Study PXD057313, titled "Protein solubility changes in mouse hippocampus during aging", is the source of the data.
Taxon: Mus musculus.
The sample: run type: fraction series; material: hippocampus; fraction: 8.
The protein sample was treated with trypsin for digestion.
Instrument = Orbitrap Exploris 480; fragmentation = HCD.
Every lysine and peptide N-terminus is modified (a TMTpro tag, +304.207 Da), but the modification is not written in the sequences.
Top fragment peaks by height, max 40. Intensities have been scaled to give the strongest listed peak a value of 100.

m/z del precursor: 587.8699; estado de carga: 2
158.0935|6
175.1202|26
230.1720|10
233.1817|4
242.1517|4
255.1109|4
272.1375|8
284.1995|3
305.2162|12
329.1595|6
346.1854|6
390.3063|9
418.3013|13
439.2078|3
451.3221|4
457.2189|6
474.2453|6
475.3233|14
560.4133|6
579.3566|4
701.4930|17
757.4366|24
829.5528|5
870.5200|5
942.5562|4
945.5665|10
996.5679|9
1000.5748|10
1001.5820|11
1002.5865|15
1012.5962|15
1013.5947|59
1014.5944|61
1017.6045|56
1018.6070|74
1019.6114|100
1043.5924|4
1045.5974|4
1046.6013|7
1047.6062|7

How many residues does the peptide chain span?
Peptide length = 8 residues.

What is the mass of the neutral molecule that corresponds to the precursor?
1173.725 Da, where the mass equals 2 times (m/z − 1.00728).

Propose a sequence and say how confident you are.
- IGLIQGNR	near certain, 99%

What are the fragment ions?
158.0935 y1-NH3+ | 175.1202 y1+ | 272.1375 y2-NH3+ | 284.1995 internal GLI | 305.2162 intact tag | 329.1595 y3-NH3+ | 346.1854 y3+ | 390.3063 a1+ | 418.3013 b1+ | 457.2189 y4-NH3+ | 474.2453 y4+ | 475.3233 b2+ | 560.4133 a3+ | 579.3566 precursor-NH3++ | 701.4930 b4+ | 757.4366 y7+ | 829.5528 b5+

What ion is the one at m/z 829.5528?
For m/z 829.5528, the assignment is b5+: the first 5 residues (IGLIQ), charge 1+.

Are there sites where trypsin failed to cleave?
Missed cleavages: none.

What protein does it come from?
ATP-dependent 6-phosphofructokinase, muscle type (Pfkm, P47857), residues 425 to 432.

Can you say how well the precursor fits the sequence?
By calculation the m/z is 587.8650, which means an error of +8.3 ppm.